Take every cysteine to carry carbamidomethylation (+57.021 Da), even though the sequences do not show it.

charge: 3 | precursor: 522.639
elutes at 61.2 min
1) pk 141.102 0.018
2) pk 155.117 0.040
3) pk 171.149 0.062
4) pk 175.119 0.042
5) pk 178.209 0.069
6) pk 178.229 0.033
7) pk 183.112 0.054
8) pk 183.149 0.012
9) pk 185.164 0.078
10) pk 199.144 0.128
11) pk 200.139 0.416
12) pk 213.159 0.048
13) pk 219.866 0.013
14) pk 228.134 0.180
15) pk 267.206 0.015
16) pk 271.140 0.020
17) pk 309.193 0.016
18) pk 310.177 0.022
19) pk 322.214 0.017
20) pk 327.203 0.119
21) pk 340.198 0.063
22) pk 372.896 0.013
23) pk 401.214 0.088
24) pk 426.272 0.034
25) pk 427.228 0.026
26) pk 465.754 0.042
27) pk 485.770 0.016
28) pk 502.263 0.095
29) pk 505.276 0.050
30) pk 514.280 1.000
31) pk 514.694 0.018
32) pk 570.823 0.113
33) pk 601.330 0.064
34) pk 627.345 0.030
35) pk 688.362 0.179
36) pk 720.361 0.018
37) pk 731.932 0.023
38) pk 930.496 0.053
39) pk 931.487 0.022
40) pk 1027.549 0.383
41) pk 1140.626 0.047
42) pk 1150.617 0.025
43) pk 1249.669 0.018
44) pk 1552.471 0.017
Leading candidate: NLVVIPK(gg)SVTPER [99%]
Chemical formula: C69H120N20O21 | Monoisotopic mass: 1564.8937 Da | From protein: Aldo-keto reductase family 1 member B1 (AKR1B1, P15121) | Protein positions: 257-269 | Organism: Homo sapiens
Annotated peaks: {"171.149": "internal-VV-CO", "175.119": "y1", "185.164": "internal-LV-CO", "199.144": "internal-VV", "200.139": "a2", "213.159": "internal-LV", "228.134": "b2", "309.193": "b3-H2O", "310.177": "b3-NH3", "327.203": "b3", "340.198": "internal-PK(gg)", "401.214": "y3", "426.272": "b4", "427.228": "internal-PK(gg)S", "465.754": "y7²⁺", "502.263": "y4", "505.276": "y8-H2O²⁺", "514.280": "y8²⁺", "570.823": "y9²⁺", "601.330": "y5", "627.345": "internal-PK(gg)SVT", "688.362": "y6", "930.496": "y7", "1027.549": "y8", "1140.626": "y9"}

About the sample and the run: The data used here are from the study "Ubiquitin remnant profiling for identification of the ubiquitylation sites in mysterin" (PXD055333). The sample material stems from Homo sapiens. Sample conditions: strain: HEK293T; material: cells; genotype: mysterin RING finger and RZ finger mutant (H4014N/H4509A) overexpression; extract: K-ε-GG ubiquitin remnant peptide enrichment. Digestion enzyme: trypsin. Run on Orbitrap Fusion Lumos, fragmented with HCD.